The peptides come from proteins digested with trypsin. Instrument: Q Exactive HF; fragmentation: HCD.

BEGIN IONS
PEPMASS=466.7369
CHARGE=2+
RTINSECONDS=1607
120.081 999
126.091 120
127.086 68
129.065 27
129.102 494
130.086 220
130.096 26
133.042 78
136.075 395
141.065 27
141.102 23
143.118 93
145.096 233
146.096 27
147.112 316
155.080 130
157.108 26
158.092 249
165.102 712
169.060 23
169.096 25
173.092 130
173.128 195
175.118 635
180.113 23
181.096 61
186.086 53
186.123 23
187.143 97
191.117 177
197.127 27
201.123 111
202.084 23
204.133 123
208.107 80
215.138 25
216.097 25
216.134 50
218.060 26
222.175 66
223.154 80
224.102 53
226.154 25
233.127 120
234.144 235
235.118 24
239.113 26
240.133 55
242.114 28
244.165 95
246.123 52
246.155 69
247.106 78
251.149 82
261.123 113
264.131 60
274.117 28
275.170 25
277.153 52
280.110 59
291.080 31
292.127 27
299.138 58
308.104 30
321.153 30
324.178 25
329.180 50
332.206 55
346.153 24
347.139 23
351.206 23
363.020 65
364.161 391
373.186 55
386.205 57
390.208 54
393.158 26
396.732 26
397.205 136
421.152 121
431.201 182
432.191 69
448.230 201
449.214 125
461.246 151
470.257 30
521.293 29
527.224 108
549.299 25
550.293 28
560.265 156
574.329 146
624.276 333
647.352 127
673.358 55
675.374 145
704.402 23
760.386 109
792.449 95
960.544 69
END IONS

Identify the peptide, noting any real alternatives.
* ATSLYYSK (0.99)

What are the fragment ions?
[(129.102, "y1-18"), (130.086, "y1-17"), (136.075, "Imm-Y"), (145.096, "a2"), (147.112, "y1"), (155.080, "b2-18"), (173.092, "b2"), (216.134, "y2-18"), (234.144, "y2"), (242.114, "b3-18"), (397.205, "y3"), (560.265, "y4"), (673.358, "y5"), (760.386, "y6")]
Probably mixed in: GSLTLASQR, charge 2, m/z 466.76; its peaks: y1 175.118, y3 390.208, y4 461.246, y5 574.329, y6 675.374